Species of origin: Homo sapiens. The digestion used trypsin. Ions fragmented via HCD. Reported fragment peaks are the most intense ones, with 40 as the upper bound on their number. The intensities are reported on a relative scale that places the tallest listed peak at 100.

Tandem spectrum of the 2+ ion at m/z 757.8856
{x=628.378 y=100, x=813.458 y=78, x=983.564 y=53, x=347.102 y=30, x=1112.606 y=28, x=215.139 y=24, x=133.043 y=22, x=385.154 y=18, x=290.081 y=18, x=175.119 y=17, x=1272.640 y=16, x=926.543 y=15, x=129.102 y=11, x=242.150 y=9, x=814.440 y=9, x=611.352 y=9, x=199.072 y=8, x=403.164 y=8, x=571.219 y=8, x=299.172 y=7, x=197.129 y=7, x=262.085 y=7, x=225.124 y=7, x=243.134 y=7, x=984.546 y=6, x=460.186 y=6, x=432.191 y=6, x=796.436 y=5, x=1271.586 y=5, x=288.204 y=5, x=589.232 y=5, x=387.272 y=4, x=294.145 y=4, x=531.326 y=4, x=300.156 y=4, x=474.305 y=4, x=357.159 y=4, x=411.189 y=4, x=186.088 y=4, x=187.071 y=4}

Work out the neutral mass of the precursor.
1513.757 Da [(m/z − 1.00728) × 2].

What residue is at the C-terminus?
R = arginine.

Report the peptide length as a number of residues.
The peptide has 14 residues.

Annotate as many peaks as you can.
175.119 y1 | 288.204 y2 | 387.272 y3 | 474.305 y4 | 531.326 y5 | 628.378 y6 | 813.458 y8 | 926.543 y9 | 983.564 y10 | 1112.606 y11 | 1272.640 y12 | 243.134 b2 | 403.164 b3 | 589.232 b5 | 611.352 y6-NH3 | 796.436 y8-NH3 | 225.124 b2-H2O | 385.154 b3-H2O | 571.219 b5-H2O | 215.139 a2 | 186.088 GQ internal | 187.071 Q(+0.98)G internal | 262.085 C(+57.02)Q(+0.98)-CO internal | 290.081 C(+57.02)Q(+0.98) internal | 299.172 LGQ internal | 300.156 Q(+0.98)GL internal | 347.102 C(+57.02)Q(+0.98)G internal | 460.186 LC(+57.02)Q(+0.98)G internal | 133.043 immonium C(cam)

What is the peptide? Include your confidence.
ELC(+57.02)Q(+0.98)GLGQPGSVLR (99%)